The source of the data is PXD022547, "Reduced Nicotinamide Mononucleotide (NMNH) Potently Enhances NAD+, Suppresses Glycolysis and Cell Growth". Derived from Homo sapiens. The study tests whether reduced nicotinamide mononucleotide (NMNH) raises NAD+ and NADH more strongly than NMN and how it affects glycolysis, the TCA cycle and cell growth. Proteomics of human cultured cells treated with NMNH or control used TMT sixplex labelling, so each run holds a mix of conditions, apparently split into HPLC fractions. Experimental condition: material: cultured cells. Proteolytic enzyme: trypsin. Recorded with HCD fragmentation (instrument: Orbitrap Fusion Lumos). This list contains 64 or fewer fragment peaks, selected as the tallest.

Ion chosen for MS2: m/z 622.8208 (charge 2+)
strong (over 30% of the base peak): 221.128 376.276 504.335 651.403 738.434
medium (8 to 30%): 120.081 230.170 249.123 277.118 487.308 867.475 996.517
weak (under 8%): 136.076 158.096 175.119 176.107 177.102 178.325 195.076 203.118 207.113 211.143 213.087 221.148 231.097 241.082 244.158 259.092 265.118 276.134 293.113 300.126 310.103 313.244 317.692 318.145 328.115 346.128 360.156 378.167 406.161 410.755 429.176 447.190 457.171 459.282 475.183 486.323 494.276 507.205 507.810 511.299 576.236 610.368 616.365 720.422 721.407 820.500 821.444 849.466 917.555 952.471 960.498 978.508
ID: TFEESFQK(+229.16) [firm]
Modifications: a TMT 6/10/11-plex tag on K8 | Mass error: -1.4 ppm | Share of listed intensity explained: 81% | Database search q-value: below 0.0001 | Taxon: Homo sapiens | Residues whose order the peaks leave open: T1-F2
Assignments: 120.08 is F immonium | 221.13 is a2 | 230.17 is cleaved tag | 231.10 is internal-EE-CO | 241.08 is internal-EE-H2O | 249.12 is b2 | 259.09 is internal-EE | 276.13 is internal-FQ | 277.12 is internal-FE | 360.16 is b3-H2O | 376.28 is y1 | 378.17 is b3 | 406.16 is internal-FEE | 486.32 is y2-H2O | 487.31 is y2-NH3 | 504.34 is y2 | 507.21 is b4 | 651.40 is y3 | 720.42 is y4-H2O | 721.41 is y4-NH3 | 738.43 is y4 | 849.47 is y5-H2O | 867.48 is y5 | 978.51 is y6-H2O | 996.52 is y6